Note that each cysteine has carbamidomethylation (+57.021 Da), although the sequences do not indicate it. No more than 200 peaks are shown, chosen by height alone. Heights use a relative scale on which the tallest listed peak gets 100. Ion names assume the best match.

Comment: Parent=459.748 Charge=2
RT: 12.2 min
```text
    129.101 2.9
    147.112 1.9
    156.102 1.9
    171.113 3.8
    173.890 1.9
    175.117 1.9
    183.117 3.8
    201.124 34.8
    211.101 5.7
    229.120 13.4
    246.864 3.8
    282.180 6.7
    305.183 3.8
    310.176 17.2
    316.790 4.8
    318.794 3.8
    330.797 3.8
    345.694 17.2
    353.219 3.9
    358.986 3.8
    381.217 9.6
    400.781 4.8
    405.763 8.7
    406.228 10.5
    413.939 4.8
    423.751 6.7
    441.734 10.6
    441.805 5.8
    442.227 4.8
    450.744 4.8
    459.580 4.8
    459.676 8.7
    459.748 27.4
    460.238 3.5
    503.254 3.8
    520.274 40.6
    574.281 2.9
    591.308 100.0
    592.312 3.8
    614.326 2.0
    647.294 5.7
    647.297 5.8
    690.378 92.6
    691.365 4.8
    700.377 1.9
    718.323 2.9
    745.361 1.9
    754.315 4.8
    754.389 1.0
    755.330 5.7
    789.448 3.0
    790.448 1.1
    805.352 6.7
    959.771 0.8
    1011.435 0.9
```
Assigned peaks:
mz,ion
147.112,y1 +K
305.183,y3 +GT
406.228,y4 +T
520.274,y5 +N
591.308,y6 +A
690.378,y7 +V
345.694,y7^2
789.448,y8 +V
229.120,b2 +EV
614.326,b6
503.254,y5-NH3
574.281,y6-NH3
310.176,b3-H2O
381.217,b4-H2O
754.389,b8-H2O
201.124,a2
450.744,p-H2O^2
459.748,p^2
171.113,internal VA
592.312,y6 iso1
790.448,y8 iso1
ID: EVVANTGTK
Confidence: secure
Modifications: none
Formula: C38H67N11O15
Share of listed intensity explained: 72%
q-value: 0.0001
Organism: Actinidia chinensis
Measured neutral mass: 917.481 Da

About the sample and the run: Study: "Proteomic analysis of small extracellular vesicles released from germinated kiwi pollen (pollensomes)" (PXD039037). Sample organism: Actinidia chinensis. Experimental condition: material: extracellular vesicles from pollen; treatment: germinated pollen; medium: germination medium (10% sucrose, boric acid, calcium nitrate). The proteins had been digested by trypsin. Note that the instrument was TripleTOF 6600.